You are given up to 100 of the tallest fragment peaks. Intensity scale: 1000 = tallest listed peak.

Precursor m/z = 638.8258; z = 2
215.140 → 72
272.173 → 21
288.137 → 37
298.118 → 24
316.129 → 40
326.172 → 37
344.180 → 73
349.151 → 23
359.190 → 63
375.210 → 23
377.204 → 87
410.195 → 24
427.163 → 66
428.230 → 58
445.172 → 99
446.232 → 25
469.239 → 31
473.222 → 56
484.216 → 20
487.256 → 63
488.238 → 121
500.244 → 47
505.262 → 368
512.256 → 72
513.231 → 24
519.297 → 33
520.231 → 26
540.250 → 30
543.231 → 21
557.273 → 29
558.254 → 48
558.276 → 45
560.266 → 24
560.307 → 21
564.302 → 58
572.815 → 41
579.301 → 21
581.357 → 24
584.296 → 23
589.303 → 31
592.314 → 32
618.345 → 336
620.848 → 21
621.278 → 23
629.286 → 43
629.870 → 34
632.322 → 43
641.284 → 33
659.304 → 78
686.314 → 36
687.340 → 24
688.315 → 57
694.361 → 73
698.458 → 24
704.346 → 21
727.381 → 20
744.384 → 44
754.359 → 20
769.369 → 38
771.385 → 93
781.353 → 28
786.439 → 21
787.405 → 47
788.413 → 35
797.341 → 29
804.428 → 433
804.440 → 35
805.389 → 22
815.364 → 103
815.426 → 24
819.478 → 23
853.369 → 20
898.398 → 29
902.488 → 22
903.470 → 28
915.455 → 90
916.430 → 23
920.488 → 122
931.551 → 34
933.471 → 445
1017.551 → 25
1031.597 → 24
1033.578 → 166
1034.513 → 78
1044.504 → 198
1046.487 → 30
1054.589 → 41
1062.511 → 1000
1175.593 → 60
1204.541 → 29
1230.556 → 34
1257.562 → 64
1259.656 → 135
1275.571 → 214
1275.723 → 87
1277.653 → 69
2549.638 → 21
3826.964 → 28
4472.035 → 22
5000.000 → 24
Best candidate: TLEEWIQETK, 99%
Molecular formula: C57H89N13O20
Monoisotopic mass: 1275.6347 Da
Error: +1.9 ppm
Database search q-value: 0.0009
Measured neutral mass: 1275.637 Da
Order taken from the database: E8-K10
Ions assigned:
b2	215.140
internal EW-CO	288.137
internal EW-H2O	298.118
internal EW	316.129
b3-H2O	326.172
b3	344.180
y3-H2O	359.190
y3	377.204
internal EEW-H2O	427.163
internal WIQ	428.230
internal EEW	445.172
b4	473.222
y4-H2O	487.256
y4-NH3	488.238
y4	505.262
internal EWIQ	557.273
internal LEEW	558.254
y9-H2O++	579.301
y5	618.345
b5-H2O	641.284
b5	659.304
y6-NH3	787.405
y6-NH3 M+1	788.413
y6	804.428
y7-H2O	915.455
y7-NH3	916.430
y7	933.471
y8-H2O	1044.504
y8	1062.511
y9	1175.593

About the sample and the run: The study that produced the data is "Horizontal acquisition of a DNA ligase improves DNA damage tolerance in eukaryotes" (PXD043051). Sample origin: Adineta vaga. Conditions of this sample: material: whole animal soluble protein extract. The protein sample was treated with trypsin for digestion. Instrument | timsTOF Pro.